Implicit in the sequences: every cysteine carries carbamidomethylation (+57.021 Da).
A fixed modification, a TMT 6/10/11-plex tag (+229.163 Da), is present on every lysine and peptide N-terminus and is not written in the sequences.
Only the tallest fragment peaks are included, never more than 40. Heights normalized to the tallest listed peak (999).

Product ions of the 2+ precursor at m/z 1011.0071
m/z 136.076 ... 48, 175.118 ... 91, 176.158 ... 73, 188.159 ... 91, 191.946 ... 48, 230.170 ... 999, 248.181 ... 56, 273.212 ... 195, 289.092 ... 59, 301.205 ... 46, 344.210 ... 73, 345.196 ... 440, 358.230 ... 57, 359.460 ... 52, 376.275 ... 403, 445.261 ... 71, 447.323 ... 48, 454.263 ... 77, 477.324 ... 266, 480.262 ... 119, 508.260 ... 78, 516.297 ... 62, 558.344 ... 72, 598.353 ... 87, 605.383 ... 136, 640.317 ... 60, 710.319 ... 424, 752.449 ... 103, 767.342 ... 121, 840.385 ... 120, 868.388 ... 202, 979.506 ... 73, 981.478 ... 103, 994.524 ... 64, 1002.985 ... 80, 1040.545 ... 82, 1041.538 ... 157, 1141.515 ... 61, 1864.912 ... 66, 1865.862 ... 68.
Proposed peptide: DYSDGTICQFQTK 99%
Modifications: only the fixed ones | Precursor error: +0.9 ppm | Explained intensity: 65% | Backbone bonds with an ion: 11 of 12 | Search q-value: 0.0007 | Measured neutral mass: 2020.000 Da | Stretches of unproven order: S3-D4
Labelled peaks: 376.275: y1 +K, 477.324: y2 +T, 605.383: y3 +Q, 752.449: y4 +F, 1040.545: y6 +CQ, 345.196: b1 +D, 508.260: b2 +Y, 710.319: b4 +SD, 767.342: b5 +G, 868.388: b6 +T, 981.478: b7 +I, 1141.515: b8 +C, 480.262: a2, 136.076: imm. Y, 230.170: cleaved tag

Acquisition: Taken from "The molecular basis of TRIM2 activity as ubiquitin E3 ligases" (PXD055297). The study covers Homo sapiens and Mus musculus. Sample details: method: TMT isobaric labelling, high pH reversed-phase fractionation, nanoLC-MS/MS DDA; fraction: fraction 10. Digestion was done with trypsin. Frag. method: HCD.